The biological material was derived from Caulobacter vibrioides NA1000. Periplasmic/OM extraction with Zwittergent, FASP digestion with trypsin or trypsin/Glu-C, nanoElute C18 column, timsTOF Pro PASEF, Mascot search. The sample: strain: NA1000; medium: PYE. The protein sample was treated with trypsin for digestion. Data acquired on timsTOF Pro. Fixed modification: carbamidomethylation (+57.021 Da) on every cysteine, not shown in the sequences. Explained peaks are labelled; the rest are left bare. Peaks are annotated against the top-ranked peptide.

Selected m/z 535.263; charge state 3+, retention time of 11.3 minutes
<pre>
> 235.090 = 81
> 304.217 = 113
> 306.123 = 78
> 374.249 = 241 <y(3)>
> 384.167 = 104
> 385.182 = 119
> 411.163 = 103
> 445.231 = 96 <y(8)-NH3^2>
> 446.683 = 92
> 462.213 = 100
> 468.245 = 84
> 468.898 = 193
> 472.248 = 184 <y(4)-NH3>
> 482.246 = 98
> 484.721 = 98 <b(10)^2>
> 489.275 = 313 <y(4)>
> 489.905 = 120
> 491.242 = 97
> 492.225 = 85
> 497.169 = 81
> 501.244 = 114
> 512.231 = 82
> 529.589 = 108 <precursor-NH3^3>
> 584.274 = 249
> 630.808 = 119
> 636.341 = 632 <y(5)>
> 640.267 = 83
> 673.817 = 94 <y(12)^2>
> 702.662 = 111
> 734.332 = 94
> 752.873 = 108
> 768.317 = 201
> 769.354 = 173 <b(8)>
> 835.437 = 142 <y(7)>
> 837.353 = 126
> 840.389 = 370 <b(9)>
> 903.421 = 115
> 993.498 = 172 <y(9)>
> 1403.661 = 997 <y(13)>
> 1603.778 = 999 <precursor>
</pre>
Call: TVGSHESAAQFDAKR
Conf.: 99%
Mods: none
Chemical formula: C67H106N22O24
Calculated monoisotopic mass: 1602.7750 Da
Backbone bonds with an ion: 8 of 14
Organism: Caulobacter vibrioides
Observed mass: 1602.767 Da